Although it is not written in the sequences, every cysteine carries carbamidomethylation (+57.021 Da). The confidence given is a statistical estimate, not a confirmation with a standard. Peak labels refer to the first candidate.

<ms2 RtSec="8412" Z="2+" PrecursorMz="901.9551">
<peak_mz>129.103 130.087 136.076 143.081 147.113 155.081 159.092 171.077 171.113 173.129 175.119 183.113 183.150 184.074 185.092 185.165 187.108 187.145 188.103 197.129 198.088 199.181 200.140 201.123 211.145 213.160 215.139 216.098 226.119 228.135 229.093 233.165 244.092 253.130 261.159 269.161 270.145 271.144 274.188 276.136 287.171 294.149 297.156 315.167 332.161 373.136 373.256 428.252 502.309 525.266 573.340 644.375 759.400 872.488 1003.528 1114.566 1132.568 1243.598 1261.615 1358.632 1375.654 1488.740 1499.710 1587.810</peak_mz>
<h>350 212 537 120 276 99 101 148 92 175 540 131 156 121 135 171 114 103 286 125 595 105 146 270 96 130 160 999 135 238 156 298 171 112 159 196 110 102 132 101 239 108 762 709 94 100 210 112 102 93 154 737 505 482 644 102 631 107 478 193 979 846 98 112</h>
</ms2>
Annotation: 175.12 [y1], 274.19 [y2], 373.26 [y3], 573.34 [y5], 644.38 [y6], 759.40 [y7], 872.49 [y8], 1003.53 [y9], 1132.57 [y10], 1261.62 [y11], 1375.65 [y12], 1488.74 [y13], 1587.81 [y14], 216.10 [b2], 315.17 [b3], 428.25 [b4], 1114.57 [y10-18], 1243.60 [y11-18], 1358.63 [y12-17], 198.09 [b2-18], 297.16 [b3-18], 525.27 [b5-17], 188.10 [a2], 287.17 [a3], 143.08 [int(AA)], 173.13 [int(TV-28)], 183.11 [int(TV-18)], 185.17 [int(VL-28)], 200.14 [int(LN-28)], 201.12 [int(TV)], 213.16 [int(VL)], 228.14 [int(LN)], 244.09 [int(NE)], 373.14 [int(NEE)]
ID: NTVLNEEMLDAAEVVR
How sure: confident
Competing matches: none
PTMs: none; Elemental formula: C75H127N21O28S; Intensity explained: 72%; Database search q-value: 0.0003; Measured neutral mass: 1801.896 Da; Residues whose order the peaks leave open: N1-T2, A12-E13

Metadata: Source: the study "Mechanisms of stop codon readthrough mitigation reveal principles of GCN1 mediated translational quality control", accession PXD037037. Species in the dataset: Caenorhabditis elegans and Homo sapiens. Digestion protease: trypsin. Instrument and fragmentation method: Q Exactive HF, HCD.